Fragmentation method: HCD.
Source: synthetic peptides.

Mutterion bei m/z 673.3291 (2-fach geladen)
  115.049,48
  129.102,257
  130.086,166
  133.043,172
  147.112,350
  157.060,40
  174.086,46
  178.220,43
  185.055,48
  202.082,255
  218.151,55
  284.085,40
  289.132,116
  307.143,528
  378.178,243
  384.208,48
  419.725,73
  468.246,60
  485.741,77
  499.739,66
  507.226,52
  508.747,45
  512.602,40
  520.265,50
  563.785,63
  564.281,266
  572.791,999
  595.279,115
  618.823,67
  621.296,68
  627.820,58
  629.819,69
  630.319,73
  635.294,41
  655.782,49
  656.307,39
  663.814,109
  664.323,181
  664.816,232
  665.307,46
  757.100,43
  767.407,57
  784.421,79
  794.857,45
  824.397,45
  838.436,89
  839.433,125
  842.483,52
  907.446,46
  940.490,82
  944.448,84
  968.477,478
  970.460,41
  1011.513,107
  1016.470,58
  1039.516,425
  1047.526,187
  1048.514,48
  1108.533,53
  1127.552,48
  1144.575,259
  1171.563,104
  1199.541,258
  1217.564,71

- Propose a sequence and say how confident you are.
  SNPPRSSLEAC[+57.0215]K (0.99)

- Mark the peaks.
  572.791 = y10^2, 307.143 = y2, 968.477 = b9, 1039.516 = b10, 147.112 = y1, 564.281 = y10-17^2, 1144.575 = y10, 1199.541 = b11, 129.102 = y1-18, 202.082 = b2, 378.178 = y3, 664.816 = precursor-17^2, 1047.526 = y9, 664.323 = precursor-18^2, 133.043 = imm. C(cam), 130.086 = y1-17, 839.433 = b8, 289.132 = y2-18, 1011.513 = a10, 630.319 = y11^2 13C, 629.819 = y11^2, 621.296 = y11-17^2, 563.785 = y10-18^2, 507.226 = y4, 520.265 = b10^2, 185.055 = b2-17, 1127.552 = y10-17, 174.086 = a2

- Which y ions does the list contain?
  y1, y2, y3, y4, y9, y10 and y11.